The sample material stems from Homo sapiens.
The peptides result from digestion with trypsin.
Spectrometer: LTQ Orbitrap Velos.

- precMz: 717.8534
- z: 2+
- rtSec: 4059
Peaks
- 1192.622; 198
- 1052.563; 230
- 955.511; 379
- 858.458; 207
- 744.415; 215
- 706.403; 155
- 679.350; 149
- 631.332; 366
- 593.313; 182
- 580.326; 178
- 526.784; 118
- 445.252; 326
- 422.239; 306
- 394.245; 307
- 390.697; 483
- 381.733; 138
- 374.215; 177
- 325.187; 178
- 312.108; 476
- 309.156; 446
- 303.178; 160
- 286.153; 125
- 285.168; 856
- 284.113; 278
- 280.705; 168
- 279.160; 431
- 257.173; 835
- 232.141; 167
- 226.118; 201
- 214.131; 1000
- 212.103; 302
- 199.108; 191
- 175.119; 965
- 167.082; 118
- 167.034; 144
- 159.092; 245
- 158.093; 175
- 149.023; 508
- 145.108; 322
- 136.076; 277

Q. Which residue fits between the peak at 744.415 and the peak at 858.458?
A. They sit 114.043 apart, and that matches asparagine (N) (residue mass 114.043).

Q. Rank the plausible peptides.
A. [iTRAQ4plex]-S[Phospho]APPNLWAAQR 0.99

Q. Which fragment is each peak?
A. y1+ +R at 175.12, y2+ +Q at 303.18, y3+ +A at 374.22, y4+ +A at 445.25, y5+ +W at 631.33, y6+ +L at 744.42, y7+ +N at 858.46, y8+ +P at 955.51, y9+ +P at 1052.56, y9++ at 526.78, b1+ +[iTRAQ4plex]-S[Phospho] at 312.11, y1-NH3+ at 158.09, y2-NH3+ at 286.15, b2-H3PO4+ at 285.17, b5-H3PO4+ at 593.31, b6-H3PO4+ at 706.40, a1+ at 284.11, int PN at 212.10, int PPN at 309.16, int PNL at 325.19, int PPNL at 422.24, int PPNLWA at 679.35, imm. W at 159.09, intact tag at 145.11

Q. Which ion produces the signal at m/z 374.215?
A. Peak at m/z 374.215, assigned y3+: the last 3 residues (AQR), charge 1+.

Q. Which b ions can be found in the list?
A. b1.

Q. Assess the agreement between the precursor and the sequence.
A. The calculated value is m/z 717.8542, and the resulting error is -1.1 ppm.

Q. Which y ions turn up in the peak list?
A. y1, y2, y3, y4, y5, y6, y7, y8 and y9.